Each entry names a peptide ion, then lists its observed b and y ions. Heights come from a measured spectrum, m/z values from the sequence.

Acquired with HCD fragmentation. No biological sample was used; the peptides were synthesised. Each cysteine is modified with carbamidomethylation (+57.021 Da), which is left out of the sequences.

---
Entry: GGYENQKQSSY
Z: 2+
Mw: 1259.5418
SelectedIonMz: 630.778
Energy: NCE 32
mz: [182.081, 269.113, 612.299, 854.400, 278.114, 905.411, 983.443, 407.156, 992.443, 649.258, 521.199, 740.357, 1079.475, 777.353, 453.209]
I: [100.0, 59.0, 40.0, 32.0, 28.0, 24.0, 19.0, 15.0, 15.0, 13.0, 10.0, 10.0, 9.0, 7.0, 6.0]
ann: ["y(1)", "y(2)", "y(5)", "y(7)", "b(3)", "b(8)", "y(8)", "b(4)", "b(9)", "b(6)", "b(5)", "y(6)", "b(10)", "b(7)", "b(8)^2"]

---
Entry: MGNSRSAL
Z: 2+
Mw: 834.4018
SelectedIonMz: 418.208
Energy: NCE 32
mz: [704.369, 647.347, 533.304, 189.069, 132.102, 446.272, 633.277, 203.139, 546.245]
I: [100.0, 26.0, 12.0, 7.0, 6.0, 3.0, 2.0, 1.0, 1.0]
ann: ["y(7)", "y(6)", "y(5)", "b(2)", "y(1)", "y(4)", "b(6)", "y(2)", "b(5)"]

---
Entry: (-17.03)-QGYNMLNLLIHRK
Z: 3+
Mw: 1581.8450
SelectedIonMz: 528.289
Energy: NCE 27
mz: [503.830, 569.350, 447.288, 626.371, 446.167, 577.208, 553.357, 440.273, 390.266, 169.061, 332.124, 666.441, 147.113, 277.182, 333.724, 220.640, 707.903, 303.214, 779.525, 893.568, 917.419]
I: [100.0, 71.0, 48.0, 45.0, 30.0, 20.0, 10.0, 9.0, 8.0, 7.0, 7.0, 5.0, 4.0, 4.0, 4.0, 3.0, 3.0, 2.0, 2.0, 2.0, 1.0]
ann: ["y(8)^2", "y(9)^2", "y(7)^2", "y(10)^2", "b(4)", "b(5)", "y(4)", "y(3)", "y(6)^2", "b(2)", "b(3)", "y(5)", "y(1)", "y(4)^2", "y(5)^2", "y(3)^2", "y(11)^2", "y(2)", "y(6)", "y(7)", "b(8)"]

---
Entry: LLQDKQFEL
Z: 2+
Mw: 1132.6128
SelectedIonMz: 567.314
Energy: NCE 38
mz: [132.102, 227.175, 726.414, 779.393, 664.366, 907.452, 470.261, 355.234, 873.483, 598.356, 261.145, 536.271, 1020.536, 1002.525, 390.200, 408.213, 454.230]
I: [100.0, 74.2, 43.0, 29.0, 28.0, 19.4, 17.2, 15.1, 15.1, 9.7, 8.6, 8.6, 7.5, 5.4, 4.3, 4.3, 4.3]
ann: ["y(1)", "b(2)", "b(6)", "y(6)", "y(5)", "y(7)", "b(4)", "b(3)", "b(7)", "b(5)", "y(2)", "y(4)", "y(8)", "b(8)", "y(6)^2", "y(3)", "y(7)^2"]

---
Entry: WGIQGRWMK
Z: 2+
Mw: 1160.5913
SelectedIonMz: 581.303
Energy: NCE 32
mz: [805.414, 975.519, 244.108, 677.355, 488.263, 459.753, 147.113, 918.498, 1015.493, 357.192, 278.153, 698.373, 884.453, 403.211, 464.233, 620.334, 485.251, 508.250, 442.730, 339.181]
I: [100.0, 93.0, 92.0, 70.0, 41.0, 35.0, 32.0, 32.0, 23.0, 19.0, 13.0, 11.0, 10.0, 9.0, 5.0, 5.0, 4.0, 4.0, 3.0, 2.0]
ann: ["y(6)", "y(8)", "b(2)", "y(5)", "y(8)^2", "y(7)^2", "y(1)", "y(7)", "b(8)", "b(3)", "y(2)", "b(6)", "b(7)", "y(6)^2", "y(3)", "y(4)", "b(4)", "b(8)^2", "b(7)^2", "y(5)^2"]

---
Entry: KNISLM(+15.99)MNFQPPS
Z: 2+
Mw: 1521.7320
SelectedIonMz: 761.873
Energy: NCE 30
mz: [300.155, 203.103, 1223.591, 948.464, 1095.533, 548.270, 703.381, 834.421, 356.229, 556.345]
I: [100.0, 21.0, 17.0, 3.0, 3.0, 2.0, 2.0, 2.0, 1.0, 1.0]
ann: ["y(3)", "y(2)", "b(10)", "b(8)", "b(9)", "b(9)^2", "b(6)", "b(7)", "b(3)", "b(5)"]

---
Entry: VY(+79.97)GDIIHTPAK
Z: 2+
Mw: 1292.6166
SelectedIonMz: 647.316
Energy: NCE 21
mz: [343.105, 951.526, 666.393, 315.203, 597.781, 553.309, 416.250, 878.381, 515.154, 628.238, 979.428, 741.322, 779.477, 1147.518, 476.267, 147.113, 574.263, 400.127, 894.504, 1194.555]
I: [100.0, 94.0, 91.0, 87.0, 83.0, 71.0, 64.0, 61.0, 56.0, 52.0, 48.0, 41.0, 35.0, 28.0, 21.0, 20.0, 17.0, 12.0, 7.0, 4.0]
ann: ["b(2)", "y(9)", "y(6)", "y(3)", "y(10)^2", "y(5)", "y(4)", "b(7)", "b(4)", "b(5)", "b(8)", "b(6)", "y(7)", "b(10)", "y(9)^2", "y(1)", "b(10)^2", "b(3)", "y(8)", "y(10)"]

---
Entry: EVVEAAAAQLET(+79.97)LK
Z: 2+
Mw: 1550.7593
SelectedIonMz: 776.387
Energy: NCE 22
mz: [882.433, 953.470, 1024.507, 1095.545, 599.304, 1224.587, 662.331, 670.341, 229.118, 528.266, 811.396, 328.187, 741.378, 441.211, 683.338, 1111.563, 1323.656, 147.113, 570.253, 457.229, 612.797, 869.436]
I: [100.0, 96.0, 87.0, 67.0, 51.0, 49.0, 47.0, 47.0, 45.0, 38.0, 31.0, 30.0, 28.0, 26.0, 24.0, 24.0, 24.0, 21.0, 19.0, 18.0, 12.0, 9.0]
ann: ["y(7)", "y(8)", "y(9)", "y(10)", "b(6)", "y(11)", "y(12)^2", "b(7)", "b(2)", "b(5)", "y(6)", "b(3)", "b(8)", "y(3)", "y(5)", "b(11)", "y(12)", "y(1)", "y(4)", "b(4)", "y(11)^2", "b(9)"]

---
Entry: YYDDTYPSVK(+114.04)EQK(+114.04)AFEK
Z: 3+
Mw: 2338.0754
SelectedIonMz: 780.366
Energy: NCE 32
mz: [759.899, 1518.791, 1235.638, 993.500, 327.134, 494.261, 841.431, 864.457, 423.224, 736.399, 276.155, 147.113, 667.857, 711.373, 1421.738, 442.161, 618.323, 1334.706, 1006.982, 658.235, 557.188, 949.468, 891.955]
I: [100.0, 37.0, 27.0, 24.0, 15.0, 15.0, 15.0, 14.0, 13.0, 12.0, 11.0, 9.0, 9.0, 9.0, 9.0, 7.0, 7.0, 7.0, 6.0, 5.0, 4.0, 3.0, 2.0]
ann: ["y(11)^2", "y(11)", "y(8)", "y(7)", "b(2)", "y(4)", "y(12)^2", "y(6)", "y(3)", "y(5)", "y(2)", "y(1)", "y(9)^2", "y(10)^2", "y(10)", "b(3)", "y(8)^2", "y(9)", "y(15)^2", "b(5)", "b(4)", "y(14)^2", "y(13)^2"]

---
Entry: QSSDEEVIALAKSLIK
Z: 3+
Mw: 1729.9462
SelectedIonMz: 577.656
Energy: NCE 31
mz: [843.566, 657.406, 592.884, 758.435, 659.445, 772.529, 478.829, 714.919, 528.363, 422.287, 956.650, 147.113, 801.951, 588.408, 386.768, 460.313, 775.310, 216.098, 676.242, 260.197, 330.226, 1055.719, 187.144, 373.281, 547.199, 959.432, 1143.553]
I: [100.0, 71.0, 69.0, 68.0, 65.0, 61.0, 56.0, 54.0, 47.0, 43.0, 42.0, 36.0, 36.0, 25.0, 21.0, 19.0, 19.0, 14.0, 14.0, 10.0, 7.0, 7.0, 3.0, 3.0, 3.0, 3.0, 2.0]
ann: ["y(8)", "y(12)^2", "y(11)^2", "y(14)^2", "y(6)", "y(7)", "y(9)^2", "y(13)^2", "y(10)^2", "y(8)^2", "y(9)", "y(1)", "y(15)^2", "y(5)", "y(7)^2", "y(4)", "b(7)", "b(2)", "b(6)", "y(2)", "y(6)^2", "y(10)", "y(3)^2", "y(3)", "b(5)", "b(9)", "b(11)"]

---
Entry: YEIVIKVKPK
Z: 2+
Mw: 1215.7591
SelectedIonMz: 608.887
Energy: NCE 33
mz: [293.113, 406.197, 712.508, 462.834, 811.576, 244.166, 924.660, 599.424, 505.266, 372.261, 471.329, 845.513, 527.355, 406.292, 618.350, 973.608, 1053.703, 147.113, 356.758, 535.834, 746.445]
I: [100.0, 44.0, 43.0, 41.0, 40.0, 38.0, 27.0, 24.0, 18.0, 14.0, 13.0, 11.0, 10.0, 5.0, 5.0, 5.0, 5.0, 4.0, 4.0, 2.0, 2.0]
ann: ["b(2)", "b(3)", "y(6)", "y(8)^2", "y(7)", "y(2)", "y(8)", "y(5)", "b(4)", "y(3)", "y(4)", "b(7)", "y(9)^2", "y(7)^2", "b(5)", "b(8)", "y(9)", "y(1)", "y(6)^2", "b(9)^2", "b(6)"]

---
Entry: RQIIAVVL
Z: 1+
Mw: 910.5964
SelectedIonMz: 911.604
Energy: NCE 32
mz: [780.509, 681.441, 582.372, 285.167, 511.335, 398.251]
I: [100.0, 73.2, 57.1, 48.2, 30.3, 26.8]
ann: ["b(7)", "b(6)", "b(5)", "b(2)", "b(4)", "b(3)"]

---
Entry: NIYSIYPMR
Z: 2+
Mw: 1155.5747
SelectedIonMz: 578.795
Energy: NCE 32
mz: [929.455, 766.392, 228.134, 566.276, 403.212, 679.360, 391.198, 175.119, 478.230]
I: [100.0, 44.0, 29.0, 23.0, 13.0, 13.0, 7.0, 4.0, 1.0]
ann: ["y(7)", "y(6)", "b(2)", "y(4)", "y(3)", "y(5)", "b(3)", "y(1)", "b(4)"]